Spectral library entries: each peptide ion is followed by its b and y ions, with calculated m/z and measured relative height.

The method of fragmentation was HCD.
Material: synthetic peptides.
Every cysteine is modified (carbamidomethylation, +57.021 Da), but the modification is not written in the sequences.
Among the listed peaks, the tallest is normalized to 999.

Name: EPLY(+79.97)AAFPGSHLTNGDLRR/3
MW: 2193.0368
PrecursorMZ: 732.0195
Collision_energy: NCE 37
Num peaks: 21
175.119 190 y1
222.656 20 y3 2+
227.103 10 b2
331.220 20 y2
340.187 10 b3
416.225 20 y7 2+
444.304 130 y3
472.767 10 y8 2+
541.297 50 y9 2+
583.216 20 b4
584.813 30 y10 2+
613.323 70 y11 2+
661.850 999 y12 2+
735.384 340 y13 2+
770.903 360 y14 2+
806.421 539 y15 2+
831.443 40 y7
927.936 100 y16 2+
944.527 50 y8
984.478 50 y17 2+
1322.692 20 y12

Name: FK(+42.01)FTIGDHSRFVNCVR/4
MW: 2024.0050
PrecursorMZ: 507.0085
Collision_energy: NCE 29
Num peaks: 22
175.119 40 y1
318.181 320 b2
392.201 150 y9 3+
430.544 20 y10 3+
434.218 20 y3
449.551 120 y11 3+
465.250 60 b3
475.753 10 y7 2+
487.246 240 y12 3+
519.269 220 y8 2+
520.928 200 y13 3+
566.297 80 b4
569.951 470 y14 3+
587.799 360 y9 2+
626.653 170 y15 3+
645.312 130 y10 2+
647.329 10 y5
673.823 999 y11 2+
730.365 729 y12 2+
780.889 579 y13 2+
794.398 20 y6
854.423 90 y14 2+

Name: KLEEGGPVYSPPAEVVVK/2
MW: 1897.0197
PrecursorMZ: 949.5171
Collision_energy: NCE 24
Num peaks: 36
147.113 190 y1
242.186 20 b2
246.181 450 y2
345.250 300 y3
371.229 190 b3
444.318 260 y4
500.271 330 b4
557.293 140 b5
573.361 50 y5
614.314 500 b6
663.340 80 b13 2+
727.862 619 b14 2+
741.451 60 y7
764.406 70 y15 2+
777.396 819 b15 2+
810.436 390 b8
826.930 589 b16 2+
828.928 80 y16 2+
838.503 999 y8
876.464 170 b17 2+
885.470 100 y17 2+
925.535 799 y9
973.499 609 b9
1060.531 729 b10
1088.599 470 y10
1157.584 50 b11
1284.720 410 y12
1341.741 170 y13
1398.763 230 y14
1454.716 250 b14
1527.805 100 y15
1553.785 180 b15
1652.853 250 b16
1656.848 60 y16
1751.921 60 b17
1769.932 60 y17

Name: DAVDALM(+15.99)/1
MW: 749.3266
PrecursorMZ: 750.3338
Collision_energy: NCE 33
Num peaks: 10
166.053 999 y1
187.071 420 b2
279.137 849 y2
286.140 490 b3
350.174 120 y3
401.167 400 b4
465.201 70 y4
472.204 450 b5
564.270 20 y5
585.288 30 b6

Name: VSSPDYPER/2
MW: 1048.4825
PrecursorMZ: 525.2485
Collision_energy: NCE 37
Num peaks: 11
175.119 170 y1
187.108 90 b2
304.162 20 y2
388.682 410 y6 2+
401.214 400 y3
432.198 30 y7 2+
564.278 999 y4
679.305 340 y5
776.357 310 y6
863.389 160 y7
950.421 190 y8

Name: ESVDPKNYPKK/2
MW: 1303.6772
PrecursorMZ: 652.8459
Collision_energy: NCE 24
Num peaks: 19
147.113 110 y1
217.082 70 b2
275.208 20 y2
316.150 20 b3
372.261 130 y3
431.177 490 b4
437.761 440 y7 2+
495.274 80 y8 2+
535.324 40 y4
544.809 180 y9 2+
579.793 110 b10 2+
588.325 190 y10 2+
649.367 30 y5
770.368 20 b7
874.515 999 y7
933.431 150 b8
989.541 160 y8
1088.610 30 y9
1158.579 120 b10